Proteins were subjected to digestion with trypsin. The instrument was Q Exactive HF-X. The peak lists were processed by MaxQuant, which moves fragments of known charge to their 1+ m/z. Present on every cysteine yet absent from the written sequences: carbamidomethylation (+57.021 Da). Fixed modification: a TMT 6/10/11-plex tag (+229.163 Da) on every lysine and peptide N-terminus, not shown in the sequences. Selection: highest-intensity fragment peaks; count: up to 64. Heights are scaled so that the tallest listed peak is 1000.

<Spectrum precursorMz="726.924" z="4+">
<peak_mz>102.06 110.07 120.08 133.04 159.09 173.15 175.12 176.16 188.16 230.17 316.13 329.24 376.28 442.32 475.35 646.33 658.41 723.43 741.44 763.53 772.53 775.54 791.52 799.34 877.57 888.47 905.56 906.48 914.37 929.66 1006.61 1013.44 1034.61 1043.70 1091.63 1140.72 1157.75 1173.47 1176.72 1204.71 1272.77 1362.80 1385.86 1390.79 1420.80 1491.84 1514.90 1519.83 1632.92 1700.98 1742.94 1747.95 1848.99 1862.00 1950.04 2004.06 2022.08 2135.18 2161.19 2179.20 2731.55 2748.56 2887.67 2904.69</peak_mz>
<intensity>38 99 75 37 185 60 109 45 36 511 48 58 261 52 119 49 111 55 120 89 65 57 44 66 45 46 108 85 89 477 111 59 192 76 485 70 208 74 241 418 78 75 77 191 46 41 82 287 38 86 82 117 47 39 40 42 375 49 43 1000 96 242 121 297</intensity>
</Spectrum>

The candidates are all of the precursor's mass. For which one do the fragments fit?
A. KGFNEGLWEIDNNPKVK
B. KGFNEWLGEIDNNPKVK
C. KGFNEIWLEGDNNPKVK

Answer A: KGFNEGLWEIDNNPKVK.

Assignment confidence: very high, 99%
Labelled peaks: 102.06 E immonium | 120.08 F immonium | 159.09 W immonium | 230.17 cleaved tag | 316.13 internal WE | 376.28 y1 | 475.35 y2 | 763.53 a3 | 791.52 b3 | 877.57 a4 | 905.56 b4 | 929.66 y4 | 1006.61 a5 | 1034.61 b5 | 1043.70 y5 | 1091.63 b6 | 1140.72 y6-NH3 | 1157.75 y6 | 1176.72 a7 | 1204.71 b7 | 1272.77 y7 | 1362.80 a8 | 1385.86 y8 | 1390.79 b8 | 1491.84 a9 | 1514.90 y9 | 1519.83 b9 | 1632.92 b10 | 1700.98 y10 | 1747.95 b11 | 1862.00 b12 | 2904.69 p